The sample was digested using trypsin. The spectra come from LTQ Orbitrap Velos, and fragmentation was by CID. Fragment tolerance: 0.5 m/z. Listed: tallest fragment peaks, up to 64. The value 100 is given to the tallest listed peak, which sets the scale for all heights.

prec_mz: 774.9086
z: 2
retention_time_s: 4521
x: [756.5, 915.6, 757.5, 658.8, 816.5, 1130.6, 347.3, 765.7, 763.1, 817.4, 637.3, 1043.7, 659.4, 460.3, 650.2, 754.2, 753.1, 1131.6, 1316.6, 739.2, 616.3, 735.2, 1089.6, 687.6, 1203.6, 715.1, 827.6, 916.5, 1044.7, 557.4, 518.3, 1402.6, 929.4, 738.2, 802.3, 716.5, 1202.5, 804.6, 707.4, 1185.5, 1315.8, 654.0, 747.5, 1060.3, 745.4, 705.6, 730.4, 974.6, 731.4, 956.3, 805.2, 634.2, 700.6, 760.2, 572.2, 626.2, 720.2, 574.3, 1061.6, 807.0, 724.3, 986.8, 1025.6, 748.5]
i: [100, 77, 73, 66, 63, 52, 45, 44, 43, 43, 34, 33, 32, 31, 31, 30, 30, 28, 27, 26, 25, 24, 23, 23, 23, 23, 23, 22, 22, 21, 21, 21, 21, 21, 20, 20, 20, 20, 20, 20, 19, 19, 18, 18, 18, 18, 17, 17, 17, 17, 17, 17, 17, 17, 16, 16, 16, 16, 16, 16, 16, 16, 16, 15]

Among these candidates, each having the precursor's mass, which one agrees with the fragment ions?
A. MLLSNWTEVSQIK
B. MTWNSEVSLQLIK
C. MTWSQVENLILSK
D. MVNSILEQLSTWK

C, i.e. MTWSQVENLILSK.

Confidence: 99%
Fragment matches: 347.3 is y3; 460.3 is y4; 687.6 is y6; 816.5 is y7; 915.6 is y8; 1043.7 is y9; 1130.6 is y10; 658.8 is y11^2; 634.2 is b5; 1089.6 is b9; 1202.5 is b10; 1315.8 is b11; 1402.6 is b12; 1025.6 is y9-H2O; 616.3 is b5-H2O; 1185.5 is b10-NH3; 765.7 is precursor-H2O^2; 916.5 is y8 M+1; 1044.7 is y9 M+1; 1131.6 is y10 M+1